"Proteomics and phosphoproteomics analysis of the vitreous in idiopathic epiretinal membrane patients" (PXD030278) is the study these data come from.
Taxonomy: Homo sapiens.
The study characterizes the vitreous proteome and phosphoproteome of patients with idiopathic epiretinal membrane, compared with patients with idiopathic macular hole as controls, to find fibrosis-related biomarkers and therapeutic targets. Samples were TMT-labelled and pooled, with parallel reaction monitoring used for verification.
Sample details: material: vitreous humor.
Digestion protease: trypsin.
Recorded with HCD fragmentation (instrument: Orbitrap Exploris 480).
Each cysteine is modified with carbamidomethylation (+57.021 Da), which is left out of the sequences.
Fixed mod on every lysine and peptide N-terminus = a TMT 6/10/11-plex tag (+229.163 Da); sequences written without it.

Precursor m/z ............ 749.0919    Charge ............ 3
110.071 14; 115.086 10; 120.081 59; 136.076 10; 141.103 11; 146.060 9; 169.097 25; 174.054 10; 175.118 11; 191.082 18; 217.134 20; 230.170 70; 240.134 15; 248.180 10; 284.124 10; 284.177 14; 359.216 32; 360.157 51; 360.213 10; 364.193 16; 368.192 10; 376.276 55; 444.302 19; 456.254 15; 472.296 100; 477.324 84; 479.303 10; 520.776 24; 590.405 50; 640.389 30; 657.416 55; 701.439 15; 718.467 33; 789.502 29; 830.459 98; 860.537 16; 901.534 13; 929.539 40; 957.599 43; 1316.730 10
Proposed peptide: EIPAW[Trp->Kynurenin]VPFDPAAQITK
Confidence: 90%
Mods: oxidation to kynurenine on W5; Formula: C100[13C]8H167N21[15N]2O28; Calculated mass: 2244.2560 Da; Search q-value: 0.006; Protein's organism: Homo sapiens; Measured neutral mass: 2244.254 Da; Order not shown by the fragments: P3-A4, P7-D9
Annotated peaks:
imm(F)	120.08
internal PA-CO	141.10
internal PA	169.10
whole tag	230.17
internal PAA	240.13
internal DPA	284.12
b1	359.22
internal PFD	360.16
internal PAAQ	368.19
y1	376.28
a2	444.30
b2	472.30
y2	477.32
y7²⁺	479.30
y3	590.41
b4	640.39
y4-NH3	701.44
y4	718.47
y5	789.50
b5	830.46
y6	860.54
a6	901.53
b6	929.54
y7	957.60
y10	1316.73